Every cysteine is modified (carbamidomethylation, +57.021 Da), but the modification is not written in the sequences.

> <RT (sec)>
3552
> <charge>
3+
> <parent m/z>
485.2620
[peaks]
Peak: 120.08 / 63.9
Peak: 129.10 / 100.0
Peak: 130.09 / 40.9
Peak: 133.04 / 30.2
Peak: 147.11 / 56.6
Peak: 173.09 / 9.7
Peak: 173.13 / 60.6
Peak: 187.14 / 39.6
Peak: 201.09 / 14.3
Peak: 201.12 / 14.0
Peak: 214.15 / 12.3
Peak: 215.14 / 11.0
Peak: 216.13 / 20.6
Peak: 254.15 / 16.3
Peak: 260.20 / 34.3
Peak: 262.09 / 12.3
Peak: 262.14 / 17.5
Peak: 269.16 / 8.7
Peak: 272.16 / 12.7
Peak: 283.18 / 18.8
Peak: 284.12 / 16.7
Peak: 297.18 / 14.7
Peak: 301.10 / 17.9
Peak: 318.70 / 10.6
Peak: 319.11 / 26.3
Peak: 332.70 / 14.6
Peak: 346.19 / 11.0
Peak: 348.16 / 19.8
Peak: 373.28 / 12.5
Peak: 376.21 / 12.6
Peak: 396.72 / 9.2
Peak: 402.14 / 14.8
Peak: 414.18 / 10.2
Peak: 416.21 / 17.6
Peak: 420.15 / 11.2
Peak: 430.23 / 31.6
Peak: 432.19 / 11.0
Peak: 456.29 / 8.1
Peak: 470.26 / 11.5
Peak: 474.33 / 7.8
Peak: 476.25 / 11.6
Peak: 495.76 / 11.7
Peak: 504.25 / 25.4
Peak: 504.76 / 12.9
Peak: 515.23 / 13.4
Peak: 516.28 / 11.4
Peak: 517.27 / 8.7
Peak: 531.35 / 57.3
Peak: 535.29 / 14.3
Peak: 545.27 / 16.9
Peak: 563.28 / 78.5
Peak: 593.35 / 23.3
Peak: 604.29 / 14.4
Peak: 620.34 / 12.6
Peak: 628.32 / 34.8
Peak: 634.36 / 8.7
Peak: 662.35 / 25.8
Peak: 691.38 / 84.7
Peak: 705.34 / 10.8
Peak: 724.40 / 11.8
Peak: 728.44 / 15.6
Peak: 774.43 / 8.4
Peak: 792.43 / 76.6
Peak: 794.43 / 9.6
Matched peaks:
y1 147.11
y2 260.20
y3 373.28
y3^2+ 187.14
y4 474.33
y5 531.35
y6 691.38
y6^2+ 346.19
y7 792.43
y7^2+ 396.72
b2 216.13
b4 416.21
b5 563.28
b6 662.35
y1-18 129.10
y1-17 130.09
b3-18 269.16
b5-18 545.27
a5 535.29
a6 634.36
int(AE-28) 173.09
int(VT-28) 173.13
int(AE) 201.09
int(VT) 201.12
int(TI) 215.14
int(GTI-18) 254.15
int(TC) 262.09
int(GTI) 272.16
int(TCG-18) 301.10
int(TCG) 319.11
int(AEF) 348.16
int(TCGT) 420.15
int(CGTI) 432.19
int(KAEF) 476.25
imm. F 120.08
imm. C(cam) 133.04
Suggested sequence: SKAEFVTCGTILK 0.99
Elemental formula: C64H108N16O20S; Intensity explained: 72%; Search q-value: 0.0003; Source protein: Stromal cell-derived factor 2 (LOC113492843, A0A7E5VDG0); Neutral mass: 1452.764 Da; Order not shown by the fragments: S1-K2, A3-E4

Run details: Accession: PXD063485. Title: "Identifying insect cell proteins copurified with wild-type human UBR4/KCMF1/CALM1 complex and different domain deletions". The sample was prepared from Trichoplusia ni. Recorded for this sample: strain: High Five cells; material: purified recombinant human UBR4/KCMF1/CALM1 complex with copurified insect proteins; extract: HisTrap affinity and size-exclusion purification. Digestion enzyme: trypsin. Instrument: Orbitrap Exploris 480, HCD.